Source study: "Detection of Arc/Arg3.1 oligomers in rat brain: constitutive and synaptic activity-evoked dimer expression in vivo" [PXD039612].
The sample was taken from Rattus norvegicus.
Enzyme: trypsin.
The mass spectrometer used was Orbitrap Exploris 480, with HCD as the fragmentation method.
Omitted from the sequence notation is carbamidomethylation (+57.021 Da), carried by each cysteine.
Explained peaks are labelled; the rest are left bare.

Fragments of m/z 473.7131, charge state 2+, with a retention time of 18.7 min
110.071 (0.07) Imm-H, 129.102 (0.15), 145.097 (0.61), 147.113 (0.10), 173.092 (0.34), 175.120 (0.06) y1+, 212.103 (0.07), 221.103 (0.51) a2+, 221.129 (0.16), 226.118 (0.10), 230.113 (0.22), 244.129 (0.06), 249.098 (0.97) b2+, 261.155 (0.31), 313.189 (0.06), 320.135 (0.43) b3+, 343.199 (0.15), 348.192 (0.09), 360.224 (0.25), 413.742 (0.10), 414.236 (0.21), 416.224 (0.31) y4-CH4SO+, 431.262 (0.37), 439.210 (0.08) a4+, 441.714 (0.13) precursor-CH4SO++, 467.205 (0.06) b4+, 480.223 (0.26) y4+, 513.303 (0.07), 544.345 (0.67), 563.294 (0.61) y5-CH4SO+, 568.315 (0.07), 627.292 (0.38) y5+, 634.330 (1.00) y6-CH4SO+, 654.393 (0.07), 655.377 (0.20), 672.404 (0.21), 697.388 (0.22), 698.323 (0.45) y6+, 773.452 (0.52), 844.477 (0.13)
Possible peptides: {"[Gln->pyro-Glu]-QHAFSM[Oxidation]AR": 0.99}
Chemical formula: C40H59N13O12S
Calculated mass: 945.4127 Da
Precursor error: -1.1 ppm
Bonds covered: 4 of 7
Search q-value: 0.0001
Precursor neutral mass: 945.412 Da
Stretches of unproven order: Q1-H2, S5-A7
Another precursor seems to contribute: TATQLAVNK [z=2] - y1+ 147.113, b2+ 173.092, y2+ 261.155, y3+ 360.224, y4+ 431.262, y5+ 544.345, y6+ 672.404, y7+ 773.452